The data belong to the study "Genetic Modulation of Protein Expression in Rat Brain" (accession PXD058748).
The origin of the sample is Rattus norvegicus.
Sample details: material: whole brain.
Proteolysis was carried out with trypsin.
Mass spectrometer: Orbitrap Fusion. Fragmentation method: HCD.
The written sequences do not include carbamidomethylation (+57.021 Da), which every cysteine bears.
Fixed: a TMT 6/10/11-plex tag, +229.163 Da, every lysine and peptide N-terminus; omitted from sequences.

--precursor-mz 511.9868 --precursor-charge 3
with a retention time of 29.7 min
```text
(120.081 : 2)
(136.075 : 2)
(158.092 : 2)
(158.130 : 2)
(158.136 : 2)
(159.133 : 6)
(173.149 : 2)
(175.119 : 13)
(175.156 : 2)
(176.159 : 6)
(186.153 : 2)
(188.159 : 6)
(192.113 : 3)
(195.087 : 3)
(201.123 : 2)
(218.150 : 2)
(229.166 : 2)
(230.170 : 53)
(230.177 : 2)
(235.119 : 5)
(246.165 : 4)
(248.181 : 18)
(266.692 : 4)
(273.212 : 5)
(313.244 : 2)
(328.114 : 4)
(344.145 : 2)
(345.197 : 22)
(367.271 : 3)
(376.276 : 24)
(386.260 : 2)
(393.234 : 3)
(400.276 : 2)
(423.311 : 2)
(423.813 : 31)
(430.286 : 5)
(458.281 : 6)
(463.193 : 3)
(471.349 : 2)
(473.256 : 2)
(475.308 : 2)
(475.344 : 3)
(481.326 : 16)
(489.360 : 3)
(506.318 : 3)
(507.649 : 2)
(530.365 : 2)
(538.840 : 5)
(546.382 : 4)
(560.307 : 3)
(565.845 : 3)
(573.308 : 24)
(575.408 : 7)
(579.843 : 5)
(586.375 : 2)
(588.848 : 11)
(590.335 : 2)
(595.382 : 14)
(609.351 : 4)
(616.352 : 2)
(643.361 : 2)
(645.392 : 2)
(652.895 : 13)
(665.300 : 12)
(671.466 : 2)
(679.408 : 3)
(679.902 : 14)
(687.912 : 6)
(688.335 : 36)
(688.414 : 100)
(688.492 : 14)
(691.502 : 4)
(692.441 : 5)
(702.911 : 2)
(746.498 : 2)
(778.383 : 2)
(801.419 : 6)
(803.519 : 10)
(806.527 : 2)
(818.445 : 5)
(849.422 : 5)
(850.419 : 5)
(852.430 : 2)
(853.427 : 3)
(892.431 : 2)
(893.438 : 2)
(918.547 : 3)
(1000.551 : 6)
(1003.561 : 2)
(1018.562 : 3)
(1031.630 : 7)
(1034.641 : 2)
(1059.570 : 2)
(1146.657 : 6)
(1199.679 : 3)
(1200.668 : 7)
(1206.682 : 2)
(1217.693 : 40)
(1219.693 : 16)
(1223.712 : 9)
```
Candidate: DLDDLKK
Est. probability: 90%
Other possibilities: DIDDLKK (prob. 5%)
The sequence fits with Ile and with Leu.
Mods: only the fixed ones; Molecular formula: C60[13C]12H123N12[15N]3O20; Matched intensity: 34%; Bond coverage: 6 of 6; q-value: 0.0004; Observed mass: 1532.939 Da
Assignments for the leading candidate: [(230.170, "tag ion"), (688.335, "b4"), (423.813, "y3++"), (376.276, "y1"), (573.308, "b3"), (345.197, "b1"), (481.326, "y4++"), (595.382, "y6++"), (801.419, "b5"), (458.281, "b2"), (538.840, "y5++"), (579.843, "b6++"), (430.286, "a2"), (367.271, "y2++"), (344.145, "internal-LDD"), (586.375, "y6-H2O++")]